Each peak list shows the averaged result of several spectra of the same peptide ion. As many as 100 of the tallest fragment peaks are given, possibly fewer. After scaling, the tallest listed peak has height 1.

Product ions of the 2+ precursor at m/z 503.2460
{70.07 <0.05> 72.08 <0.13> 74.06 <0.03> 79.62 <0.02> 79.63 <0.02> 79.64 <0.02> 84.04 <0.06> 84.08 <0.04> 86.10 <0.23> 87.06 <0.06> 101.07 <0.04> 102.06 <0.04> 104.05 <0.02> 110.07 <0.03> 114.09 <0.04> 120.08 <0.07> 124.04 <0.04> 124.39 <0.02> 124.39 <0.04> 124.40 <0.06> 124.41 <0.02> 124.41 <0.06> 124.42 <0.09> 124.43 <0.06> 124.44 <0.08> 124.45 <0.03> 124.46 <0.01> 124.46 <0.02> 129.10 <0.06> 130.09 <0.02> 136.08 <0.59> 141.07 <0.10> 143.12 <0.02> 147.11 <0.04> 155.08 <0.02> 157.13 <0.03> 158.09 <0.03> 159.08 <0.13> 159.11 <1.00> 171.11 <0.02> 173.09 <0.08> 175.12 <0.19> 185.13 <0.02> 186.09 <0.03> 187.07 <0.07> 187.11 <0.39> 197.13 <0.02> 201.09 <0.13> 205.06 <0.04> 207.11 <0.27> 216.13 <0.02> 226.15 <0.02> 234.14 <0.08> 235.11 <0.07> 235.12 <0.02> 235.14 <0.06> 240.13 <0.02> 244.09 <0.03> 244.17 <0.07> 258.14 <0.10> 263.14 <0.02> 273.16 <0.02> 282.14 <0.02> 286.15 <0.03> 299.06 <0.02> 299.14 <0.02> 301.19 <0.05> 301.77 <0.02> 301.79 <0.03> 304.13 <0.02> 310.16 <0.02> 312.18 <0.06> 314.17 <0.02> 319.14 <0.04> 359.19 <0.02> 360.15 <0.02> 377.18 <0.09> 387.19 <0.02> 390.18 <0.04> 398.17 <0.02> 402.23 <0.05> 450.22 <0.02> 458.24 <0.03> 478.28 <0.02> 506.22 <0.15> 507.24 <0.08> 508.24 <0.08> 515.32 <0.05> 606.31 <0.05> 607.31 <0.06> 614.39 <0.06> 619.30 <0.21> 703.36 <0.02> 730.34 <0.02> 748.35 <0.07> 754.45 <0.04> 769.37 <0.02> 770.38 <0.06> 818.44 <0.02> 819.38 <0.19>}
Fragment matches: 175.12 -> y1+ +R; 377.18 -> y3+ +SD; 506.22 -> y4+ +E; 619.30 -> y5+ +I; 310.16 -> y5++; 748.35 -> y6+ +E; 819.38 -> y7+ +A; 187.11 -> b2+ +SV; 258.14 -> b3+ +A; 387.19 -> b4+ +E; 158.09 -> y1-NH3+; 360.15 -> y3-NH3+; 730.34 -> y6-H2O+; 240.13 -> b3-H2O+; 159.11 -> a2+; 359.19 -> a4+; 143.12 -> int. VA-CO; 171.11 -> int. VA; 173.09 -> int. AE-CO; 201.09 -> int. AE; 314.17 -> int. AEI; 72.08 -> immonium V; 84.04 -> immonium E-H2O; 86.10 -> immonium L/I; 102.06 -> immonium E
Leading candidate: SVAEIESDR [almost certain, 99%]
Modified residues: none
Calculated monoisotopic mass: 1004.4775 Da
Share of listed intensity explained: 46%
Source protein: Bifunctional NAD(P)H-hydrate repair enzyme Nnr (nnr, P31806)
Location: 386-394
Taxon: Escherichia coli
Residues the ladder does not order: S1-V2, S7-D8

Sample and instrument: Species: Escherichia coli. Ions fragmented via HCD.